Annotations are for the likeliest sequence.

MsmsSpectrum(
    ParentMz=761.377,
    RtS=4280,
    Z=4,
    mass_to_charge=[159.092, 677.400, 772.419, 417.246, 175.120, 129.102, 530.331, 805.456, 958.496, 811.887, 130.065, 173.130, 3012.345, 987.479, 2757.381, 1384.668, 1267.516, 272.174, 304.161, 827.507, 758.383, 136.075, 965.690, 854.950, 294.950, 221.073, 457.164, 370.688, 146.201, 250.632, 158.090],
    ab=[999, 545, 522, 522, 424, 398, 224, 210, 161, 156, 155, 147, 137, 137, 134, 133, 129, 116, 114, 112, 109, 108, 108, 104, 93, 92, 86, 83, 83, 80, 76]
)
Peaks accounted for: y(1) +R at 175.12 | y(2) +E at 304.16 | y(3) +L at 417.25 | y(4) +I at 530.33 | y(5) +F at 677.40 | y(6) +Q at 805.46 | y(11) at 1384.67 | y(13)++ +HT at 811.89 | b(8) at 772.42 | b(9) +W at 958.50 | y(1)-NH3 at 158.09 | a(2) at 173.13 | imm Y at 136.08 | imm W at 159.09
Top candidate: SLKVESGAWIGYEHTSFC[Carbamidomethyl]GQQFILER
Assignment confidence: 0.90
Calculated monoisotopic mass: 3041.4705 Da; Bond coverage: 10 of 25; Source protein: Beta-crystallin A3 (CRYBA1, P05813); Species: Homo sapiens; Neutral mass: 3041.479 Da; Stretches of unproven order: S1-A8, I10-E13, H14-T15, S16-Q20

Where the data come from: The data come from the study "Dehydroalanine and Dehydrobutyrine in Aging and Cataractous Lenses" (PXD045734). The sample was sourced from Homo sapiens. Sample details: material: lens fiber cells; extract: urea-soluble fraction; lens region: inner nucleus. For digestion, trypsin was used. MS2 spectra: HCD, acquired on Q Exactive.